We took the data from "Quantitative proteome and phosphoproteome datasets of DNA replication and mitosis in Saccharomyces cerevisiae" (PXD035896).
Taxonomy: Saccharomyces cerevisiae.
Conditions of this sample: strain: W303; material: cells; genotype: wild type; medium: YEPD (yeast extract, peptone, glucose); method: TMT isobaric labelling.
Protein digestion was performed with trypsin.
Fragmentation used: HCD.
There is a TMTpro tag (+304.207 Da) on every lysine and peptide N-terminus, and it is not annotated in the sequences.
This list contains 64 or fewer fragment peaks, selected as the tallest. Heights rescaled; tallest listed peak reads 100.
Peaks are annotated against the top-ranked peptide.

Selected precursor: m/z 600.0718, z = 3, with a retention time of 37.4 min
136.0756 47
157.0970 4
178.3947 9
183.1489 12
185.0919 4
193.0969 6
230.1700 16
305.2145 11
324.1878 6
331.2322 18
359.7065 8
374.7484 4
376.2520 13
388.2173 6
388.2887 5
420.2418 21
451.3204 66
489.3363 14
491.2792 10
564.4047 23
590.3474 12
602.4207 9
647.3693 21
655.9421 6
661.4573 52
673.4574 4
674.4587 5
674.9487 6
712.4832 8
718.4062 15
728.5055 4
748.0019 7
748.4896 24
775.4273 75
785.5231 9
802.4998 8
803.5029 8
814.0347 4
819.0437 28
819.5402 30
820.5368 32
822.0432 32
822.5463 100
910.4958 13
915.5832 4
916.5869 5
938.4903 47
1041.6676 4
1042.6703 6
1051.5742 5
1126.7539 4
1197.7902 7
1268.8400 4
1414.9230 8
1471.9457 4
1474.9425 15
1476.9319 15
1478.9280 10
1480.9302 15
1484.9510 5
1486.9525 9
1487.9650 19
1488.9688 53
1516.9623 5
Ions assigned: 451.3204 (y(1)+), 376.2520 (b(1)+), 489.3363 (b(2)+), 602.4207 (b(3)+), 673.4574 (b(4)+), 802.4998 (b(5)+), 915.5832 (b(6)+), 305.2145 (tag ion)
Leading candidate: ALLAEIKK, probability 50%; ALIAEIKK, probability 40%
Mass alone cannot separate the I and L versions.
Precursor neutral mass: 1797.194 Da